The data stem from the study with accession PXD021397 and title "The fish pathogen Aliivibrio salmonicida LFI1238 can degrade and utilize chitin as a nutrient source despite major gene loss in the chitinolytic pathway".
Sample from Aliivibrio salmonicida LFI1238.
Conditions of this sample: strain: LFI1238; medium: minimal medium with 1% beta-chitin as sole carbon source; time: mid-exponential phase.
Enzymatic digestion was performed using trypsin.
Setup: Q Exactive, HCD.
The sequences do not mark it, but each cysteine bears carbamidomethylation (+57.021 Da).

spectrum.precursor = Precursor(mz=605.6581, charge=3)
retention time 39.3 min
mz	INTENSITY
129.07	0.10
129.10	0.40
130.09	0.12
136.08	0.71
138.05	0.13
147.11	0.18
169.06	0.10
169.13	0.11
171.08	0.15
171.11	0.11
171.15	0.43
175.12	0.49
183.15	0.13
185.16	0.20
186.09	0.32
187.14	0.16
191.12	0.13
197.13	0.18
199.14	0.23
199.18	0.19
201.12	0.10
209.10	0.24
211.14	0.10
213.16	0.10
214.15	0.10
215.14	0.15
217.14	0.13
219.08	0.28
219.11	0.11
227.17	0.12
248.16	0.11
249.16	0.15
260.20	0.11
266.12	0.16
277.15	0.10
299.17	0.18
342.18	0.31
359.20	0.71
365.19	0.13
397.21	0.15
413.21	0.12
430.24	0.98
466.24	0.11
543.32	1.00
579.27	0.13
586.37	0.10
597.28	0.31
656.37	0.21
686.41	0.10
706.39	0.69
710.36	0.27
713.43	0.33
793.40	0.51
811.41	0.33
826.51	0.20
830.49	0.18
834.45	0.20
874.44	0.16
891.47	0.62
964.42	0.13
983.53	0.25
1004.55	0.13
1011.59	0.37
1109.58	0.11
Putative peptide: AHGVTMLTLGQYLAPSR
Match probability: 0.99
Alternative assignments: none close
Formula: C80H131N23O23S | Theoretical neutral mass: 1813.9509 Da | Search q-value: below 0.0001 | Observed mass: 1813.952 Da
Annotated peaks: 543.32: y5; 430.24: y4; 136.08: imm(Y); 359.20: y3; 706.39: y6; 891.47: y8; 793.40: b8-18; 175.12: y1; 811.41: b8; 186.09: internal-GQ; 342.18: y3-17; 597.28: b6; 710.36: b7; 209.10: b2; 834.45: y7; 197.13: internal-LT-18; 299.17: internal-LGQ; 266.12: b3; 187.14: internal-LT-28; 874.44: y8-17; 249.16: internal-YL-28; 215.14: internal-LT; 397.21: b8-18^2+; 1004.55: y9; 365.19: b4; 579.27: b6-18; 413.21: y4-17; 466.24: b5; 171.11: internal-LG; 1109.58: b11; 201.12: internal-VT; 277.15: internal-YL